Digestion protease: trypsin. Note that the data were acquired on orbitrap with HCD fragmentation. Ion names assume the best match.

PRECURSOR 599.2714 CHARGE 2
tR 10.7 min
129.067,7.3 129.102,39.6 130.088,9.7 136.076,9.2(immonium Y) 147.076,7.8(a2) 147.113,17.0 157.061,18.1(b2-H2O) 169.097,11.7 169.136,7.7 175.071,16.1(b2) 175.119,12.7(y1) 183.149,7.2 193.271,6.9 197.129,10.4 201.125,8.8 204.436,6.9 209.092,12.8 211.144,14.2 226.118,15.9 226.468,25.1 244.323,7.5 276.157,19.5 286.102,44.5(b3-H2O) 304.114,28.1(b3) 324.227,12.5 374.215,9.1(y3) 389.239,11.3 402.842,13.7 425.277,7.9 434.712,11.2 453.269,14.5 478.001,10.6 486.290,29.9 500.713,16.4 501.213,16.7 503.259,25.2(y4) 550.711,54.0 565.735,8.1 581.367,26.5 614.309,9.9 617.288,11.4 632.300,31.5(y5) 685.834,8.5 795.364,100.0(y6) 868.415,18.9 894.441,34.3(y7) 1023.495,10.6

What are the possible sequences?
SSEVYEEAQR (confidence 99%)

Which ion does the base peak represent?
m/z 795.364 = y6; the last 6 residues (YEEAQR), charge 1+.

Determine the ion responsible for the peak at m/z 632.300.
The ion at m/z 632.300 is y5, corresponding to the last 5 residues (EEAQR), charge 1+.